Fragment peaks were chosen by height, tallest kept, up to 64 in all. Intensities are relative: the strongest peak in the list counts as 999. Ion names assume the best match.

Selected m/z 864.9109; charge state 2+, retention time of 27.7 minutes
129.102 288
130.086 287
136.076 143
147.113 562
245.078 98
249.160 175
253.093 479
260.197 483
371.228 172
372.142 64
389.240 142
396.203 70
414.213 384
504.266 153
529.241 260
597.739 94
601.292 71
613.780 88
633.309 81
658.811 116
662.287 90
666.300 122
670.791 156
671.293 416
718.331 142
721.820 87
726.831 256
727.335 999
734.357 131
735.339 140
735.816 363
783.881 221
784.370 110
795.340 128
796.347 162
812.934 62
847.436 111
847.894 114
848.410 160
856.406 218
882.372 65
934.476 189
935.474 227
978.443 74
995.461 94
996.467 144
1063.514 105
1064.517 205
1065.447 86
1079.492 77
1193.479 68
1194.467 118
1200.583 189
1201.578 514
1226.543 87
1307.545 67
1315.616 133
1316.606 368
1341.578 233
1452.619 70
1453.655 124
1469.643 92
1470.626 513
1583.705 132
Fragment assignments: y1 = 147.113 | y2 = 260.197 | y3 = 389.240 | y4 = 504.266 | y5 = 633.309 | y6 = 734.357 | y7 = 847.436 | y8 = 934.476 | y9 = 1063.514 | y10 = 1200.583 | y11 = 1315.616 | y12(2+) = 726.831 | b3 = 414.213 | b4 = 529.241 | b5 = 666.300 | b6 = 795.340 | b7 = 882.372 | b8 = 995.461 | b11(2+) = 670.791 | y1-H2O = 129.102 | y1-NH3 = 130.086 | y3-H2O = 371.228 | b3-H2O = 396.203 | a2 = 249.160 | int(ED) = 245.078 | int(HD) = 253.093 | imm(Y) = 136.076
What it could be:
1. YLHDHESLTEDEIK, 99%
Modifications: none | Calculated mass: 1727.8002 Da | Precursor mass error: +4.0 ppm | Matched intensity: 44% | Neutral mass: 1727.807 Da

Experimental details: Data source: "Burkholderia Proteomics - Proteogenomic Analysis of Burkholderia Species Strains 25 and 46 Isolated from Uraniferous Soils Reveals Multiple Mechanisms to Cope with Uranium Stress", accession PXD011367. Biological source: Burkholderia sp. H5.7(2011). Recorded for this sample: strain: SRS-46; genome: SAMN08567954; material: cells; treatment: untreated (no uranium); dose: 0 µM uranium; time: 1 day; medium: 4 M medium with 0.04% yeast extract. Protease for the digest: trypsin. The instrument used was Q Exactive.